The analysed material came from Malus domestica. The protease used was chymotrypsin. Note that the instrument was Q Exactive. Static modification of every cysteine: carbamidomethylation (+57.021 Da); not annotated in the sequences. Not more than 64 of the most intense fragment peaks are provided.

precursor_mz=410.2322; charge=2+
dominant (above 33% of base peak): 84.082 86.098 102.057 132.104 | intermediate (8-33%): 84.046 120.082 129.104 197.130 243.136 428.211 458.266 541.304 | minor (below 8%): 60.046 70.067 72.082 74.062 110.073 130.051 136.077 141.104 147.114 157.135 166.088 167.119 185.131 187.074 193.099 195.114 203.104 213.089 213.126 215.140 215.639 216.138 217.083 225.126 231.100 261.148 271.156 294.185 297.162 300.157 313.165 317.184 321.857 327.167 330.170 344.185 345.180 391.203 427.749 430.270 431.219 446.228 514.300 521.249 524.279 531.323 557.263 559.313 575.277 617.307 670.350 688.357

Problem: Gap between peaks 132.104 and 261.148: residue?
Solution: The spacing comes out at 129.044. That corresponds to glutamate (E), residue mass 129.043.

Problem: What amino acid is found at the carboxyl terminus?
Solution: Leucine or isoleucine, i.e. L/I.

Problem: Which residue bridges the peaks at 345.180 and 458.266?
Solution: Taking the difference yields 113.086, in agreement with leucine or isoleucine (L/I), residue mass 113.084.

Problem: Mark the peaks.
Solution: 132.10 is y1; 261.15 is y2; 216.14 is b2; 345.18 is b3; 458.27 is b4; 559.31 is b5; 688.36 is b6; 243.14 is y2-H2O; 344.19 is y3-H2O; 327.17 is b3-H2O; 541.30 is b5-H2O; 271.16 is b5-H2O^2; 670.35 is b6-H2O; 317.18 is a3; 430.27 is a4; 531.32 is a5; 197.13 is int(IT-H2O); 203.10 is int(TE-CO); 213.09 is int(TE-H2O); 215.14 is int(IT); 217.08 is int(SE); 231.10 is int(TE); 330.17 is int(SEI); 431.22 is int(SEIT); 60.05 is S immonium; 74.06 is T immonium; 84.05 is E-H2O immonium; 84.08 is K-NH3 immonium; 86.10 is L/I immonium; 102.06 is E immonium

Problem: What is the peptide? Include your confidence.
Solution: KSEITEL
Posterior probability: 99%